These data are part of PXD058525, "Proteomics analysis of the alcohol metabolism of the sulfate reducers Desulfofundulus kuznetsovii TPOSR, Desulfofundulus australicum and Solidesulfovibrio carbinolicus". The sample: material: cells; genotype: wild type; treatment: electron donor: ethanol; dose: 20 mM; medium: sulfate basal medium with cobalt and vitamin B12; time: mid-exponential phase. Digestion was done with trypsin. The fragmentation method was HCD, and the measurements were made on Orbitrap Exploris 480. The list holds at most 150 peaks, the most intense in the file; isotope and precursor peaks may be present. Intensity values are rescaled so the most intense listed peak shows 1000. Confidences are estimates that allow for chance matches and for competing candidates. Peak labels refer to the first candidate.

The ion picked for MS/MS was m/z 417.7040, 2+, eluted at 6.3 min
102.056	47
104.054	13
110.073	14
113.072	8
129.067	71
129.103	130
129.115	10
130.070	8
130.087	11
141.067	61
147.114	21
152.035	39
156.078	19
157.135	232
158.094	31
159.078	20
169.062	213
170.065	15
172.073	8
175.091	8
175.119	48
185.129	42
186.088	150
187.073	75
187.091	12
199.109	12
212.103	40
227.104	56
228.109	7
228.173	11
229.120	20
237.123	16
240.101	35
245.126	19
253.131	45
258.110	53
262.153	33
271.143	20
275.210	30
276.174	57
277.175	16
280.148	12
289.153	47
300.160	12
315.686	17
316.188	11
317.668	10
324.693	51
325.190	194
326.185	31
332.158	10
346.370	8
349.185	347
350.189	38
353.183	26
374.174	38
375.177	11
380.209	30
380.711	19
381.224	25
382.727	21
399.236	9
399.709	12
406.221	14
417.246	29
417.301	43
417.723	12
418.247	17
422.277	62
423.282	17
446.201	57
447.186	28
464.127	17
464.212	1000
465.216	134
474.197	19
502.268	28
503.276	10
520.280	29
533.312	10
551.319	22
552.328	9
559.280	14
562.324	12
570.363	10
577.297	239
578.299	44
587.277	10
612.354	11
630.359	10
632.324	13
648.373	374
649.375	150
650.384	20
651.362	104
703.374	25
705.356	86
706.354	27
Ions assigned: y1 at 175.119, y2 at 262.153, y3 at 349.185, y4 at 464.212, y5 at 577.297, y5++ at 289.153, y7 at 705.356, y7++ at 353.183, b2 at 187.073, b3 at 258.110, y1-NH3 at 158.094, y2-NH3 at 245.126, y3-NH3 at 332.158, y4-H2O at 446.201, y4-NH3 at 447.186, y5-H2O at 559.280, y5-H2O++ at 280.148, b2-H2O at 169.062, b3-H2O at 240.101, a1 at 102.056, a2 at 159.078, int GA at 129.067, int AI-CO at 157.135, int AI at 185.129, int ID at 229.120, int AID at 300.160, imm. R at 129.115, int GA 13C at 130.070, b2-H2O 13C at 170.065, y3 13C at 350.189, y4 13C at 465.216, y5 13C at 578.299, y7 13C at 706.354
Best candidate: EGAIDSSR (confidence 99%)
Mods: none; Chemical formula: C32H55N11O15; Calculated monoisotopic mass: 833.3879 Da; Mass error: +6.6 ppm; Share of listed intensity explained: 57%; Bond coverage: 7 of 7; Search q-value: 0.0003; Protein match: Uncharacterized protein (C3Y92_01315, A0A4P6HLI5); Location: 276-283; Neutral mass: 833.393 Da; Residues the ladder does not order: none